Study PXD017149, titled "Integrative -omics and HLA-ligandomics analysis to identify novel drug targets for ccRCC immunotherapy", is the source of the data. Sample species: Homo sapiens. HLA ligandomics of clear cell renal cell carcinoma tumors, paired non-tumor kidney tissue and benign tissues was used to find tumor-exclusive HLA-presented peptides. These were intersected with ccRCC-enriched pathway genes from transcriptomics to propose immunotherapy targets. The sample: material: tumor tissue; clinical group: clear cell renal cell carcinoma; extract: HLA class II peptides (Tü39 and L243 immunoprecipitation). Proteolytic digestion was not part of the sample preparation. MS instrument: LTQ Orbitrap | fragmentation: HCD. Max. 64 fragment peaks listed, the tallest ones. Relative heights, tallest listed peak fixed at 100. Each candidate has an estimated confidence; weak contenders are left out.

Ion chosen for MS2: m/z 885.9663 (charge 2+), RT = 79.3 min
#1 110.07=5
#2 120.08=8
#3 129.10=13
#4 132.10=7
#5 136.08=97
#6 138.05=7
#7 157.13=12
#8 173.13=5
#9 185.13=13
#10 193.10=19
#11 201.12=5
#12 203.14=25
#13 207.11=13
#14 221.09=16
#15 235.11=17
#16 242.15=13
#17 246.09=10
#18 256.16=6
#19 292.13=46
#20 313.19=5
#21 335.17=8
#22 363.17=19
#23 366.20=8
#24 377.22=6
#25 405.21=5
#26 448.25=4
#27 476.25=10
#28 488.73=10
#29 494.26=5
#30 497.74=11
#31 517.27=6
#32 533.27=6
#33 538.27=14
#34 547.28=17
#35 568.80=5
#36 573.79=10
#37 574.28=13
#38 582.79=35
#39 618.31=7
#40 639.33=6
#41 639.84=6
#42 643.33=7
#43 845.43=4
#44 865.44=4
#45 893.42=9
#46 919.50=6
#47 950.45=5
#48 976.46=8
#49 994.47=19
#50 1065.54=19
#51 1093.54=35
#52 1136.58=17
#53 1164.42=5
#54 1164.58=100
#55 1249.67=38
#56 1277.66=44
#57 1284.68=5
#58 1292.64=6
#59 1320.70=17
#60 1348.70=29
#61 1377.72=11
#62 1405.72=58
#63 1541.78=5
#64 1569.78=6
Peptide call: MNLQRSYTVAIAGYAL
P(correct): 0.99
Also possible: n/a
Elemental formula: C79H127N21O23S | Precursor error: +2.6 ppm | Cleavages seen: 12 of 15 | Neutral mass: 1769.918 Da | Order taken from the database: M1-N2, L3-Q4, S6-Y7
Peak identities:
y1+ 132.10
immonium Y 136.08
internal TV-CO 173.13
y2-H2O+ 185.13
internal GY-CO 193.10
internal TV 201.12
y2+ 203.14
internal YA-CO 207.11
internal GY 221.09
internal YA 235.11
internal LQ 242.15
b2+ 246.09
internal AIA 256.16
internal AGY 292.13
internal AIAG 313.19
internal AGYA 363.17
y3+ 366.20
y4-H2O+ 405.21
b8-H2O++ 488.73
y5+ 494.26
b8++ 497.74
b9-H2O++ 538.27
b9++ 547.28
b10-H2O++ 573.79
b10-NH3++ 574.28
b10++ 582.79
b11++ 639.33
b5+ 643.33
b7+ 893.42
b8-H2O+ 976.46
b8+ 994.47
a9+ 1065.54
b9+ 1093.54
a10+ 1136.58
b10+ 1164.58
a11+ 1249.67
b11+ 1277.66
y12+ 1284.68
a12+ 1320.70
b12+ 1348.70
a13+ 1377.72
b13+ 1405.72